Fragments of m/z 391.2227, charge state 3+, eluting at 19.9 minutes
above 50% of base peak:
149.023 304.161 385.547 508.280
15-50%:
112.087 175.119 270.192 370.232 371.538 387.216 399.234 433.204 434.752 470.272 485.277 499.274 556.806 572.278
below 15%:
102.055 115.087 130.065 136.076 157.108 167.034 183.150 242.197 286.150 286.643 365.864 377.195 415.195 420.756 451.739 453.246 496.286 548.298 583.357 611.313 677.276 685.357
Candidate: RLEALREER (prob. 99%)
Formula: C48H86N18O16
Theoretical neutral mass: 1170.6469 Da
Precursor error: -0.6 ppm
Intensity explained: 71%
Bonds covered: 8 of 8
Source protein: High molecularmass nuclear antigen, putative (BN1205_025250, B9Q5E6)
Residues the ladder does not order: none
Annotated peaks: y_1 +R 175.119, y_2 +E 304.161, y_3 +E 433.204, y_6++ +ALR 387.216, y_7++ +E 451.739, y_8++ +L 508.280, b_2 +RL 270.192, b_3 +E 399.234, b_4 +A 470.272, b_5 +L 583.357, b_6++ +R 370.232, b_7++ +E 434.752, b_8++ +E 499.274, y_1-H2O 157.108, y_2-H2O 286.150, y_3-H2O 415.195, y_4-NH3 572.278, y_4-NH3++ 286.643, y_5-NH3 685.357, b_4-NH3 453.246, a_2 242.197, precursor-NH3+++ 385.547, imm E 102.055, imm R-NH3 112.087

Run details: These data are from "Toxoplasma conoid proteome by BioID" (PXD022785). The biological material was derived from Toxoplasma gondii RH. About 2 billion tachyzoites given 150 µM biotin for 24 h, lysed in RIPA, streptavidin magnetic bead enrichment, on-bead trypsin digestion, C18 desalting; nano-UPLC C18 30-min gradient, Q Exactive DDA top-20 HCD, positive mode. Conditions of this sample: strain: RH Δku80 TATi; material: tachyzoites; treatment: biotin; dose: 150 µM; time: 24 h; medium: ED1 medium in human foreskin fibroblasts; extract: streptavidin pulldown. Digestion protease: trypsin. Which instrument? Q Exactive.